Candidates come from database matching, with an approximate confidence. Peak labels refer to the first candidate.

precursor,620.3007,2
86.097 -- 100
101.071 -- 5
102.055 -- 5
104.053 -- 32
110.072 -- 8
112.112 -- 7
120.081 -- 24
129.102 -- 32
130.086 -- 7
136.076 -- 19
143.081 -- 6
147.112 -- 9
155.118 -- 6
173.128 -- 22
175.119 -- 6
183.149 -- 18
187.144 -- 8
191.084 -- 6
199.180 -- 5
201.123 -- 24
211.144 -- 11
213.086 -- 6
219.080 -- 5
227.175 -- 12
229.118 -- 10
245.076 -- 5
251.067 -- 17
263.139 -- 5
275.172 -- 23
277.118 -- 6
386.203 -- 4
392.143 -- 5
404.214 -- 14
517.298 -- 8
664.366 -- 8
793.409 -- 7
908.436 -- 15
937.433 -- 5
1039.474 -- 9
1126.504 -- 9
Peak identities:
86.097 → immonium L/I
102.055 → immonium E
104.053 → immonium M
120.081 → immonium F
129.102 → y1-H2O
130.086 → y1-NH3
147.112 → y1
173.128 → a2
191.084 → int SM-CO
201.123 → b2
219.080 → int SM
245.076 → int DE
275.172 → y3
277.118 → int EF
386.203 → y4-H2O
392.143 → int DEF
404.214 → y4
517.298 → y5
664.366 → y6
793.409 → y7
908.436 → y8
1039.474 → y9
1126.504 → y10
What it could be:
- LSMDEFIEGAK (near certain)
Precursor error: +1.3 ppm
Intensity explained: 71%
Bond coverage: 9 of 10
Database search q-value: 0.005
Observed mass: 1238.587 Da

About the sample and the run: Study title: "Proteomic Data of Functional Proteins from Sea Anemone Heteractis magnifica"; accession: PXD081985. Enzyme used for proteolysis: trypsin. The fragmentation method was HCD, and the measurements were made on Q Exactive.